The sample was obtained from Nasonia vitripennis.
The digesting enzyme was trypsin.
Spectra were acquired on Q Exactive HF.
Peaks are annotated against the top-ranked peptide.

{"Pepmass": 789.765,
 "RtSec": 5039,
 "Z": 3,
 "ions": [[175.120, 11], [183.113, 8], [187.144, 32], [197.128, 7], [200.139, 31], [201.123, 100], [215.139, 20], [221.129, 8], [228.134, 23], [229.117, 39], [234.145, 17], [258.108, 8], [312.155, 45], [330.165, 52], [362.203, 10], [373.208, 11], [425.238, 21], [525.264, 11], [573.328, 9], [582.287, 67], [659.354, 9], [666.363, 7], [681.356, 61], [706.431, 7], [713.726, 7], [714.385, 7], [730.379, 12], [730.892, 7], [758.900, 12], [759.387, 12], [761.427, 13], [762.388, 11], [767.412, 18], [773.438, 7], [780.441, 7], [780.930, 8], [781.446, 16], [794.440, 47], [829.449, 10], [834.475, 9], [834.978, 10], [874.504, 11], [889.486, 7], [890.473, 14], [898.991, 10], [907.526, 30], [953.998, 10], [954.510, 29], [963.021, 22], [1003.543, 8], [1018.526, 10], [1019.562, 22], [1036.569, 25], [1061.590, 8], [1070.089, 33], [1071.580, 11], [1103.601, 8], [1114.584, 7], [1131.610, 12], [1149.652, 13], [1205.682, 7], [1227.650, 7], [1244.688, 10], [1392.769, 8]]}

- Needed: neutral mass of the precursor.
  That works out to 2366.273 Da: (m/z − 1.00728) × 3.

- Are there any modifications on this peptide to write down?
  Nope.

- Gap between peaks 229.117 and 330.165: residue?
  The distance between the peaks is 101.048, which fits the residue mass of threonine (T), 101.048.

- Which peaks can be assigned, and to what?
  - 234.15: y2
- 362.20: y3
- 525.26: y4
- 582.29: y5
- 681.36: y6
- 794.44: y7
- 907.53: y8
- 1036.57: y9
- 1149.65: y10
- 1392.77: y12
- 834.48: y14²⁺
- 898.99: y15²⁺
- 963.02: y16²⁺
- 1019.56: y17²⁺
- 1070.09: y18²⁺
- 713.73: y18³⁺
- 229.12: b2
- 330.17: b3
- 666.36: b11²⁺
- 730.89: b12²⁺
- 1003.54: b17²⁺
- 890.47: y15-NH3²⁺
- 954.51: y16-NH3²⁺
- 312.16: b3-H2O
- 425.24: b4-H2O
- 201.12: a2
- 187.14: int. IT-CO
- 197.13: int. IT-H2O
- 215.14: int. IT
- 258.11: int. QE
- 834.98: y14²⁺+i

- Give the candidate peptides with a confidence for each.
  DITIQEFKDKLELLVGYQSK
Certainty: firm
Next best: n/a